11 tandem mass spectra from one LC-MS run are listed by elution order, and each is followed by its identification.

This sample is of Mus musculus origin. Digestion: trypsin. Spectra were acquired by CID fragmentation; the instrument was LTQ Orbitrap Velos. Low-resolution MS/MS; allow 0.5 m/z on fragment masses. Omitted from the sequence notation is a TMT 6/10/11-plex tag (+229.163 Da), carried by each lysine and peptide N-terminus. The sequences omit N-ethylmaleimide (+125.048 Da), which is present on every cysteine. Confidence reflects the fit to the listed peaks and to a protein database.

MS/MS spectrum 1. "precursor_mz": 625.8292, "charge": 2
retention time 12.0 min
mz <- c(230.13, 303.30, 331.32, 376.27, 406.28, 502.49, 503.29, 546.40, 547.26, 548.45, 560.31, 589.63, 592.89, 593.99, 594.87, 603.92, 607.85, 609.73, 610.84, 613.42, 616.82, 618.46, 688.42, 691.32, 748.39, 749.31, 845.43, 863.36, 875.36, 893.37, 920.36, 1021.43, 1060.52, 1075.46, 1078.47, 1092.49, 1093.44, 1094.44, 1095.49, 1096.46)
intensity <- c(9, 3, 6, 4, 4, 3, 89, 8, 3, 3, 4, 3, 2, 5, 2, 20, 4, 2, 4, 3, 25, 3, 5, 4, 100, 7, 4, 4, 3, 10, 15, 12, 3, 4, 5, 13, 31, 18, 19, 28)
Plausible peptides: {"TGDGSCK": "99%"}
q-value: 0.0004 | Protein: Stearoyl-CoA desaturase 2 (Scd2, P13011) | Residues: 350-356 | Stretches of unproven order: S5-C6
Matched peaks: a1 303.30, b1 331.32, y1 376.27, b3 503.29, b4 560.31, p-H2O++ 616.82, y3 691.32, y4 748.39, y4 isotope 749.31, y5-H2O 845.43, y5 863.36, b6 875.36, y6 920.36

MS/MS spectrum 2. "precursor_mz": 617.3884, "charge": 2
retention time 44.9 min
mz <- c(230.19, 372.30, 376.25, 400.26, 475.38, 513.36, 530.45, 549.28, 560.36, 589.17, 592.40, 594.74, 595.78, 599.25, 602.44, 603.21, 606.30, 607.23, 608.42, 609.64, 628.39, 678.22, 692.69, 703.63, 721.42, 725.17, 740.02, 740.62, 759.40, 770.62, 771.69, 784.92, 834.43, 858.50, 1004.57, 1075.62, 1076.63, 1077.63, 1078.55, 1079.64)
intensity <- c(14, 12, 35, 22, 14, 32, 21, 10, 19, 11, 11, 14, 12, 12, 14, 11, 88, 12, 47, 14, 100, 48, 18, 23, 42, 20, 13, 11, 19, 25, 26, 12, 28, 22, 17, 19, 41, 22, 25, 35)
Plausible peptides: {"GLIDMVK": "99%"}
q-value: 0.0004 | Protein: Phospholipid-transporting ATPase ABCA1 (Abca1, P41233) | Residues: 1818-1824 | Stretches of unproven order: G1-L2
Matched peaks: a2 372.30, y1 376.25, b2 400.26, y2 475.38, b3 513.36, y3 606.30, y3 isotope 607.23, p-H2O++ 608.42, b4 628.39, y4 721.42, b5 759.40, y5 834.43, b6 858.50

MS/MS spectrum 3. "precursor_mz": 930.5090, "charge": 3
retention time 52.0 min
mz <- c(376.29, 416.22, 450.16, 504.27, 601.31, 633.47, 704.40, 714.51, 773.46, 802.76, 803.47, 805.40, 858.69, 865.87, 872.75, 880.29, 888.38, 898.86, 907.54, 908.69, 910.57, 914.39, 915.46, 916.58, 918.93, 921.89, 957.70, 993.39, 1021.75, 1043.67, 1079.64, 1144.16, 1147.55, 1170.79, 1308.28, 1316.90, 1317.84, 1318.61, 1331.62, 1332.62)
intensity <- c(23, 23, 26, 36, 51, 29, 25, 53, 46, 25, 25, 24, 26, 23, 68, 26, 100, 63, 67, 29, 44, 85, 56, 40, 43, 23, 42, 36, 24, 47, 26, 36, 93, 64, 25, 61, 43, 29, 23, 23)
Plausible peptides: {"RVTLFTPQGATGGCIGATAEGAK": "90%"}
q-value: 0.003 | Protein: UPF3 regulator of nonsense transcripts homolog B (yeast) (Upf3b, Q3ULL6) | Residues: 13-35 | Stretches of unproven order: R1-T6, P7-G12, G13-C14, I15-G16, G21-A22
Matched peaks: y1 376.29, y3 504.27, y4 633.47, y5 704.40, y6 805.40, b14++ 872.75, y17++ 921.89, b16++ 957.70, b17++ 993.39, b18++ 1043.67, y11 1331.62, y11 isotope 1332.62

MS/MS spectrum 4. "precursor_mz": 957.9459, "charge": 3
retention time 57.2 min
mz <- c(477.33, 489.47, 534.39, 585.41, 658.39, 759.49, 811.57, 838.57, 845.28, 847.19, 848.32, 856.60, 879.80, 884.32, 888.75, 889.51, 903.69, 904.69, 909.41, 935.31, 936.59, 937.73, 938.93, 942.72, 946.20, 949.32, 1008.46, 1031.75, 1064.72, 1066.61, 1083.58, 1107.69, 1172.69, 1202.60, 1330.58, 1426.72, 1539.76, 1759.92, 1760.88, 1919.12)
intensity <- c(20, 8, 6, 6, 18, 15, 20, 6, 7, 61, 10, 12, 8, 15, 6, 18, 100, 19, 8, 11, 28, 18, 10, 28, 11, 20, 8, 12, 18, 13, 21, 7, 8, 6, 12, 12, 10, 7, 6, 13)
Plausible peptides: {"AKRPLLVLGSQALLPPTPANK": "90%"}
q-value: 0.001 | Protein: 2-hydroxyacyl-CoA lyase 2 (Ilvbl, Q8BU33) | Residues: 283-303 | Stretches of unproven order: A1-Q11, T17-K21
Matched peaks: y7++ 477.33, y4 or b2 658.39, y5 759.49, b11++ 811.57, b12++ 847.19, y6 856.60, b13++ 903.69, y7-NH3 936.59, y7-NH3 isotope 937.73, b15++ 1008.46, y8 1066.61, b14 1919.12

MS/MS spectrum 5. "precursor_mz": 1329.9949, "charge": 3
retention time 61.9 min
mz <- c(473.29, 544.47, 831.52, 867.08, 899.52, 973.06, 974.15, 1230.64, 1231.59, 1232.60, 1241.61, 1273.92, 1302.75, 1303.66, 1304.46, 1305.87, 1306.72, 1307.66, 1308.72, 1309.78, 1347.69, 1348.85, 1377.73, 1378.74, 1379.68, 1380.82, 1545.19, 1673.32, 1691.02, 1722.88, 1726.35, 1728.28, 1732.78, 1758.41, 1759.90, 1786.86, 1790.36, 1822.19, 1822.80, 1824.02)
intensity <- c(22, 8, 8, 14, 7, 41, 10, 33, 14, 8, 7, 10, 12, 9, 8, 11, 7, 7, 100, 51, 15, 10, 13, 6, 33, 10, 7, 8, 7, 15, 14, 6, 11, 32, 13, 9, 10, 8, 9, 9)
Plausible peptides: {"DAPWTSNSSEKAPDM[Oxidation]SSSEEFPSFGAQVAPK": "90%"}
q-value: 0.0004 | Protein: Vigilin (Hdlbp, Q8VDJ3) | Residues: 1230-1260 | Stretches of unproven order: P3-K11, P13-D14, M15-S17, S18-E19, P22-F24, G25-Q27, P30-K31
Matched peaks: y2 473.29, y3 544.47, b11++ 831.52, b12++ 867.08, y7 899.52, b14++ 973.06, y10 1230.64, y10 isotope 1231.59, b19++ 1241.61, b20++ 1305.87, y11 1377.73, y11 isotope 1378.74, b21++ 1379.68, b24++ 1545.19, b27++ 1673.32, y14 1722.88, b12 1732.78, b29++ 1758.41, y29++ 1786.86, y30++ 1822.80

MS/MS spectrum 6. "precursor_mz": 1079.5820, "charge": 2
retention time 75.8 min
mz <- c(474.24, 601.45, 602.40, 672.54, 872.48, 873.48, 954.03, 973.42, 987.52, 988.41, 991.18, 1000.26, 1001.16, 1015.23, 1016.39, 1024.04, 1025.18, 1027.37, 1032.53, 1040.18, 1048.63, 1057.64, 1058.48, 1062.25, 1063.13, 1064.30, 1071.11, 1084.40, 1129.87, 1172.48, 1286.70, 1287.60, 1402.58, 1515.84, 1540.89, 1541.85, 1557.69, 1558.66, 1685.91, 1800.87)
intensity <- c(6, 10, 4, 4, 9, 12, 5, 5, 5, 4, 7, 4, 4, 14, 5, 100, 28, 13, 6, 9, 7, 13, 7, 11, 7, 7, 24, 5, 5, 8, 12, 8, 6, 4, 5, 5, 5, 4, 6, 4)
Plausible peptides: {"EDGLLDTVVCSAPQK": "90%"}
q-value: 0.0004 | Stretches of unproven order: E1-D2, G3-D6, C10-S11, P13-K15
Matched peaks: b2 474.24, y3 601.45, y3 isotope 602.40, y4 672.54, b6 872.48, b7 973.42, y6 987.52, y9 1286.70, y9 isotope 1287.60, b12 1557.69, b12 isotope 1558.66

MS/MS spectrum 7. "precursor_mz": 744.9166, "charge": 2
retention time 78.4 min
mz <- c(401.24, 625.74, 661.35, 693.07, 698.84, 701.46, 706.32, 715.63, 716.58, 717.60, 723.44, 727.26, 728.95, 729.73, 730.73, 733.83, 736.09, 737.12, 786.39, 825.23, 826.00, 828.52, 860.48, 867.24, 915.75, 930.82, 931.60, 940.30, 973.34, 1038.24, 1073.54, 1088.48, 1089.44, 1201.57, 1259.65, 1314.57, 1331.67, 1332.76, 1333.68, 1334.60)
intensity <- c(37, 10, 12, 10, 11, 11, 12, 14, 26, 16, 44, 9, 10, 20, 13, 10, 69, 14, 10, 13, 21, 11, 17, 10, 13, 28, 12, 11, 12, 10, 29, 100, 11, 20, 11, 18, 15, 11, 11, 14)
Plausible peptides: {"WNMQALDIIR": "99%"}
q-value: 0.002 | Protein: Midasin (Mdn1, A2ANY6) | Residues: 2594-2603 | Stretches of unproven order: N2-M3, Q4-A5
Matched peaks: y3 401.24, b3 661.35, p-H2O++ 736.09, y7 828.52, b5 860.48, b6 973.34, y9 1073.54, b7 1088.48, b7 isotope 1089.44, b8 1201.57, b9 1314.57

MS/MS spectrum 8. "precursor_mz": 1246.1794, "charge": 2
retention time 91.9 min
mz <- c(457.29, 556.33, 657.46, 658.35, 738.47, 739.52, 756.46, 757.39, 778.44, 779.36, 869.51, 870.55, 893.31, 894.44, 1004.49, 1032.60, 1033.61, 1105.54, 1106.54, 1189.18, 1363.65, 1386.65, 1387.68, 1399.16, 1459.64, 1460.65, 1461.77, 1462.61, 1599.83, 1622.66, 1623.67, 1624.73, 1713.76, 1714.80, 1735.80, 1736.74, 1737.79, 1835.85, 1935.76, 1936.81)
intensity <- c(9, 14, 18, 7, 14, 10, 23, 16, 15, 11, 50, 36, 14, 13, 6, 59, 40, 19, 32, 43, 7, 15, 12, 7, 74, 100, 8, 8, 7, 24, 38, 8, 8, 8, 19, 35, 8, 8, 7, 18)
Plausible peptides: {"NLVTVLYPSGIPDDQLQAYR": "90%"}
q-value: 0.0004 | Protein: Ufm1-specific protease 2 (Ufsp2, Q99K23) | Residues: 200-219 | Stretches of unproven order: N1-L2, P8-I11, P12-D13, Q15-R20
Matched peaks: b2 457.29, b3 556.33, b4 657.46, b4 isotope 658.35, b5-H2O 738.47, b5 756.46, y6 778.44, b6 869.51, y7 893.31, a7 1004.49, b7 1032.60, b7 isotope 1033.61, y9 1105.54, b11 1386.65, b11 isotope 1387.68, y13 1459.64, y14 1622.66, b14 1713.76, b14 isotope 1714.80, y15 1735.80, y17 1935.76

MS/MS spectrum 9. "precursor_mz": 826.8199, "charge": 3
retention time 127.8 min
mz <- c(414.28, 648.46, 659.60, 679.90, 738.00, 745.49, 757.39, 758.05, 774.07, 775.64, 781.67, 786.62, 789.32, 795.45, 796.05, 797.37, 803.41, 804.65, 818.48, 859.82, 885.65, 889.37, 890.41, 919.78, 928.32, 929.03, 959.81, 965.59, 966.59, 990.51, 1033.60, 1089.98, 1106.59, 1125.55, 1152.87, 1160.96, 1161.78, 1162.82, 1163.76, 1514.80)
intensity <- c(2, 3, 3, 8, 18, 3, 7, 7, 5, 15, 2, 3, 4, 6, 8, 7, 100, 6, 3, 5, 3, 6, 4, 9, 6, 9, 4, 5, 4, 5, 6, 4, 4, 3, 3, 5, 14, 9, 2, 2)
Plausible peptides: {"ALFSIGFPVAKPLLYCR": "99%"}
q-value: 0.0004 | Protein: Acyl-CoA dehydrogenase family member 11 (Acad11, Q80XL6) | Residues: 91-107 | Stretches of unproven order: P8-V9, A10-K11, P12-C16
Matched peaks: b2 414.28, b4 648.46, y8++ 659.60, y10++ 757.39, b11-H2O++ 786.62, b11++ 795.45, b6 818.48, y12++ 859.82, y6 889.37, y14++ 959.81, b7 965.59, b7 isotope 966.59, y16++ 1089.98, b16++ 1152.87, b9 1161.78, b9 isotope 1162.82

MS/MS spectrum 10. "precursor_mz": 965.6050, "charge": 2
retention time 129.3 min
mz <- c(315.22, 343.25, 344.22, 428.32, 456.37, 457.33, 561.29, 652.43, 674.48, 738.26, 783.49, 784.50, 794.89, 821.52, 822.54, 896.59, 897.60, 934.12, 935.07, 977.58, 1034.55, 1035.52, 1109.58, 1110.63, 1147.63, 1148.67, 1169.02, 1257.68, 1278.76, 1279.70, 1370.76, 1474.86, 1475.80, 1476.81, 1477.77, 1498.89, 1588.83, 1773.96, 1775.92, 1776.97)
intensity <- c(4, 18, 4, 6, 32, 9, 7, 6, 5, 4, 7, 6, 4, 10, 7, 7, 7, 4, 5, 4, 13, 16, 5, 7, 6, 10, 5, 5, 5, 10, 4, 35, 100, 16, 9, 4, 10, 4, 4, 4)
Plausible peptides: {"LIPVMLGGVFIQGK": "99%"}
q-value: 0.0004 | Protein: Adenosine 3'-phospho 5'-phosphosulfate transporter 2 (Slc35b3, Q922Q5) | Residues: 148-161 | Stretches of unproven order: P3-V4, G8-V9, Q12-K14
Matched peaks: a1 315.22, b1 343.25, a2 428.32, b2 456.37, b2 isotope 457.33, y3 561.29, b4 652.43, y4 674.48, b5 783.49, y5 821.52, y5 isotope 822.54, b6 896.59, y7 977.58, y8 1034.55, b9 1109.58, y9 1147.63, y10 1278.76, y12 1474.86

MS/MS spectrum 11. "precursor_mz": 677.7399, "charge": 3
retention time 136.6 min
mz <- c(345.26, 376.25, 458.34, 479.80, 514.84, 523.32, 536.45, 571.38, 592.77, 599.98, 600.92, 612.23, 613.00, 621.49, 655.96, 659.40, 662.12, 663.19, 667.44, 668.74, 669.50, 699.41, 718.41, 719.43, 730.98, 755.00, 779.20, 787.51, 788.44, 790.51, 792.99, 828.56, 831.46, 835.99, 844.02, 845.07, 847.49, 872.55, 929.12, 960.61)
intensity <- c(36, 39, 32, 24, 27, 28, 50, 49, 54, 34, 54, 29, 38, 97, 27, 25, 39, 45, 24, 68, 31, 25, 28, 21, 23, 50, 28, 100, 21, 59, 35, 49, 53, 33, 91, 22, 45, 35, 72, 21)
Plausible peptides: {"NFINLPIYQQLLGLR": "99%"}
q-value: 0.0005 | Protein: Microtubule-actin cross-linking factor 1, isoforms 1/2/3/4 (Macf1, Q9QXZ0) | Residues: 1607-1621 | Stretches of unproven order: N1-N4, P6-Q9
Matched peaks: y3 345.26, y4 458.34, y5 571.38, y10++ 600.92, y6 699.41, b4 718.41, b10++ 730.98, b11++ 787.51, b5 831.46, b12++ 844.02, b13++ 872.55, b14++ 929.12